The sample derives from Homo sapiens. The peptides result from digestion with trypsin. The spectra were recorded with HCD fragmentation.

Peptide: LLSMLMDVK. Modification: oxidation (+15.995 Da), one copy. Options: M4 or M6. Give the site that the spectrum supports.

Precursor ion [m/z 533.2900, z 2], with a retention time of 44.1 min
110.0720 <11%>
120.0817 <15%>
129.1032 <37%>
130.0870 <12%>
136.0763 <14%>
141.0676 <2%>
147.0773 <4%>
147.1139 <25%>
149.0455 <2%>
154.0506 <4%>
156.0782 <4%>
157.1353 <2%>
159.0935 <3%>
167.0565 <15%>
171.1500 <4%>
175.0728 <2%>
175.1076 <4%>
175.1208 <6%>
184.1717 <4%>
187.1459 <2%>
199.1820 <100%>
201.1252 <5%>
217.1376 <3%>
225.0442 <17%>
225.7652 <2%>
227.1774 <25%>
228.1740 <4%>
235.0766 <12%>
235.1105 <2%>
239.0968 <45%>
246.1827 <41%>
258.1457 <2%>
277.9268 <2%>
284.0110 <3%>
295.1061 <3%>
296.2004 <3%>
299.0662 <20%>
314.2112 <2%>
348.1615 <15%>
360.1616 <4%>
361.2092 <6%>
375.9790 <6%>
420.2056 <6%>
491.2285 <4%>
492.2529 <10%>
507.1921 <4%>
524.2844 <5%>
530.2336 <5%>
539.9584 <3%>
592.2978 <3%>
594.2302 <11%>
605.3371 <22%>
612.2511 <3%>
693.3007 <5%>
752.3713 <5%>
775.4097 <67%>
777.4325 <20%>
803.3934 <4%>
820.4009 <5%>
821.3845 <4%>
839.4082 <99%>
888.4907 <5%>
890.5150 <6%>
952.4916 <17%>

M4 is the site: LLSM(ox)LMDVK. The site that agrees with y4 at 492.2529 and y5 at 605.3371 is M4 and not M6.

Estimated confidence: confident
Fragment annotation: y1-18 (129.1032) | y1-17 (130.0870) | y1 (147.1139) | a2 (199.1820) | internal LS (201.1252) | b2 (227.1774) | y2-18 (228.1740) | internal SM(ox) (235.0766) | y2 (246.1827) | b3-18 (296.2004) | b3 (314.2112) | internal LSM(ox) (348.1615) | internal LMD (360.1616) | y3 (361.2092) | y7^2 (420.2056) | y4 (492.2529) | precursor-18^2 (524.2844) | y5 (605.3371) | y6 (752.3713) | y7-64 (775.4097) | b7 (820.4009) | y7 (839.4082) | y8-64 (888.4907) | y8 (952.4916)